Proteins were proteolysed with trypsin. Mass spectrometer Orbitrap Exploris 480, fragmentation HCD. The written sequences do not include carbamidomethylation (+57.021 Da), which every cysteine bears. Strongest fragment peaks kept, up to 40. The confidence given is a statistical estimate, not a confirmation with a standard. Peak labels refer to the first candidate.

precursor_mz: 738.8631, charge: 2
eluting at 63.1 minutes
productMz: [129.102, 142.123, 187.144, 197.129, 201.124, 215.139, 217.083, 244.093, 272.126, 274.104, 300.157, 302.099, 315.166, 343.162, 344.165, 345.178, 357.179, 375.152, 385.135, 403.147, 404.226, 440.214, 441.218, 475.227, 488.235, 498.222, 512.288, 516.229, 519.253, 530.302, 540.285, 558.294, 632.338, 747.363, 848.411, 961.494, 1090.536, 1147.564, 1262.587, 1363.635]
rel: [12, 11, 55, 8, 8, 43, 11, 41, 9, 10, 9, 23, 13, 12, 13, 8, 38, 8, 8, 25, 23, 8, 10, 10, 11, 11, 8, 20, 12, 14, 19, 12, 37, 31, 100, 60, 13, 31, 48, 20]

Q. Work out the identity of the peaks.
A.
404.226 → y3 +QTR
519.253 → y4 +D
632.338 → y5 +L
747.363 → y6 +D
848.411 → y7 +T
961.494 → y8 +I
1090.536 → y9 +E
1147.564 → y10 +G
1262.587 → y11 +D
1363.635 → y12 +T
215.139 → b2 +IT
516.229 → b5 +DGE
197.129 → b2-H2O
498.222 → b5-H2O
187.144 → a2
488.235 → a5
217.083 → int. TD
244.093 → int. DQ
274.104 → int. TDG
300.157 → int. GEI
302.099 → int. DGE
357.179 → int. LDQ
403.147 → int. TDGE

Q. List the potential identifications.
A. {"ITDGEITDLDQTR": 0.99}

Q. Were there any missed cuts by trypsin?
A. Count: 0.

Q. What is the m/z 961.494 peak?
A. The m/z 961.494 peak is y8, meaning the last 8 residues (ITDLDQTR), charge 1+.